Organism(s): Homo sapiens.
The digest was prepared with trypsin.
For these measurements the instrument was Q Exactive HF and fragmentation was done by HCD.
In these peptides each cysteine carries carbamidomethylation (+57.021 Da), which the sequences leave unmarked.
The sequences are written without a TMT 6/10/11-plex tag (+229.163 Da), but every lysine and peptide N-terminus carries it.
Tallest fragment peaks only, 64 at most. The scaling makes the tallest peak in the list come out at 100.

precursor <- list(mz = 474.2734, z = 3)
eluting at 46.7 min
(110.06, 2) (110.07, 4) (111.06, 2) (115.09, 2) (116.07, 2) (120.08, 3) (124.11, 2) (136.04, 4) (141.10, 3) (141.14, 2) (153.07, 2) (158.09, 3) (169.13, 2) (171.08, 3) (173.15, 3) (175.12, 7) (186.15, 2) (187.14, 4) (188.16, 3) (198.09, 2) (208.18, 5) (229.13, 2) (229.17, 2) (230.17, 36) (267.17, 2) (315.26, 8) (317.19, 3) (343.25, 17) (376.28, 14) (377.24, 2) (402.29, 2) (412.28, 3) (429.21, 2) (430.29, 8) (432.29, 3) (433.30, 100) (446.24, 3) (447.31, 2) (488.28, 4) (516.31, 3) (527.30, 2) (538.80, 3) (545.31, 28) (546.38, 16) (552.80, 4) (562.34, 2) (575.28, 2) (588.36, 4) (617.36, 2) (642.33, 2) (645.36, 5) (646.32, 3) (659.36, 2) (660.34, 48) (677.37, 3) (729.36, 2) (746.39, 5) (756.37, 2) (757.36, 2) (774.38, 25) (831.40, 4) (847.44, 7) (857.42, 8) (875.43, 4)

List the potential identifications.
LSDDNTIGK, probability 99%

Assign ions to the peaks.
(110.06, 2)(?) (110.07, 4)(?) (111.06, 2)(?) (115.09, 2)(?) (116.07, 2)(?) (120.08, 3)(?) (124.11, 2)(?) (136.04, 4)(?) (141.10, 3)(?) (141.14, 2)(?) (153.07, 2)(?) (158.09, 3)(?) (169.13, 2)(?) (171.08, 3)(?) (173.15, 3)(?) (175.12, 7)(?) (186.15, 2)(?) (187.14, 4)(?) (188.16, 3)(?) (198.09, 2)(?) (208.18, 5)(?) (229.13, 2)(?) (229.17, 2)(?) (230.17, 36)(cleaved tag) (267.17, 2)(?) (315.26, 8)(a1) (317.19, 3)(?) (343.25, 17)(b1) (376.28, 14)(y1) (377.24, 2)(?) (402.29, 2)(a2) (412.28, 3)(b2-H2O) (429.21, 2)(?) (430.29, 8)(b2) (432.29, 3)(?) (433.30, 100)(y2) (446.24, 3)(?) (447.31, 2)(?) (488.28, 4)(?) (516.31, 3)(?) (527.30, 2)(b3-H2O) (538.80, 3)(?) (545.31, 28)(b3) (546.38, 16)(y3) (552.80, 4)(?) (562.34, 2)(?) (575.28, 2)(?) (588.36, 4)(?) (617.36, 2)(?) (642.33, 2)(b4-H2O) (645.36, 5)(?) (646.32, 3)(?) (659.36, 2)(?) (660.34, 48)(b4) (677.37, 3)(?) (729.36, 2)(?) (746.39, 5)(a5) (756.37, 2)(b5-H2O) (757.36, 2)(b5-NH3) (774.38, 25)(b5) (831.40, 4)(?) (847.44, 7)(a6) (857.42, 8)(b6-H2O) (875.43, 4)(b6)
Likely also present: FRELAEEAAR, charge 3, m/z 474.26; its peaks: y1 at 175.12, y3 at 317.19, y4 at 446.24, y5 at 575.28, y6 at 646.32